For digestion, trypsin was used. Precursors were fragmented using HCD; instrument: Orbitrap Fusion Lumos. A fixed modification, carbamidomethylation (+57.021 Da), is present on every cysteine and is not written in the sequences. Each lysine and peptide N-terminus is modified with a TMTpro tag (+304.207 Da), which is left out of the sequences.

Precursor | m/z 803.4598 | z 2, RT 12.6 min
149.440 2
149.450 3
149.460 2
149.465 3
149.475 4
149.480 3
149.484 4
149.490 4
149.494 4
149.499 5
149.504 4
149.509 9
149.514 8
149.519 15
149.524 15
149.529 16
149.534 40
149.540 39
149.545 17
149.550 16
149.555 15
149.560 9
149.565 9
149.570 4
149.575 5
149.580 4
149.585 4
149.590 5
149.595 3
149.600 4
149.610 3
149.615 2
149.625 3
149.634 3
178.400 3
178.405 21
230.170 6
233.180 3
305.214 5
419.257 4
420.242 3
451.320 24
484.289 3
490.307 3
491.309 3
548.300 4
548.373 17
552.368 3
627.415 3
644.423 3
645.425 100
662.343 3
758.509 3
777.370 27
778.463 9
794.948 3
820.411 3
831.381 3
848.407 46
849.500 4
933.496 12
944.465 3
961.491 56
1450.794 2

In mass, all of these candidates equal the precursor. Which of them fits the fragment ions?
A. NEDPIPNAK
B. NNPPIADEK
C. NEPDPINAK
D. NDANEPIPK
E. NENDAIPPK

E, which is NENDAIPPK. Matched b and y ion counts: 3 for A, 2 for B, 3 for C, 5 for D and 10 for E.

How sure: 0.99
Peaks accounted for: {"cleaved tag": 305.214, "b1": 419.257, "y1": 451.320, "b2": 548.300, "y2": 548.373, "y3-H2O": 627.415, "y3": 645.425, "b3": 662.343, "y4": 758.509, "b4": 777.370, "precursor-NH3++": 794.948, "a5": 820.411, "b5-NH3": 831.381, "b5": 848.407, "a6": 933.496, "b6-NH3": 944.465, "b6": 961.491}